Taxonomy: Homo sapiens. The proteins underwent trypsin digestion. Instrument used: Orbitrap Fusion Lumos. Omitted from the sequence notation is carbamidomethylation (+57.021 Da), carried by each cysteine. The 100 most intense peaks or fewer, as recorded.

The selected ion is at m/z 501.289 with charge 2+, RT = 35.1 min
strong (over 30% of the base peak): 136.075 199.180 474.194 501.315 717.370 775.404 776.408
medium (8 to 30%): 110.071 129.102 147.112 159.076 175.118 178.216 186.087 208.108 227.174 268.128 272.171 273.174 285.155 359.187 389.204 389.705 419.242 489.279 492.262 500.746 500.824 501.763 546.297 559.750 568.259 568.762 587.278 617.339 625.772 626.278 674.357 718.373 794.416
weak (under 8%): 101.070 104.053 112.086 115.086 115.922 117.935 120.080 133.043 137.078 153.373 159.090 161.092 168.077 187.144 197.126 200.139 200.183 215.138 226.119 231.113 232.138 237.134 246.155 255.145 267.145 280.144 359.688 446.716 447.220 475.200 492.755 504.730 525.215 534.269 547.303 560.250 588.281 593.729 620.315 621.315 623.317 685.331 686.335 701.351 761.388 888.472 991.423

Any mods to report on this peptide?
No modification to report.

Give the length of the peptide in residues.
Length: 11 residues.

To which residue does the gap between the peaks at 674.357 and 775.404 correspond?
A residue mass of 101.048, that of threonine (T), matches the observed gap of 101.047.

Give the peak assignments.
175.118 → y1
232.138 → y2
489.279 → y5
546.297 → y6
617.339 → y7
674.357 → y8
775.404 → y9
227.174 → b2
199.180 → a2
186.087 → internal GAG
112.086 → imm(R-NH3)
200.183 → a2 M+1
547.303 → y6 M+1
776.408 → y9 M+1

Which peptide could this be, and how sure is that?
LITGAGSGLGR
Conf.: 99%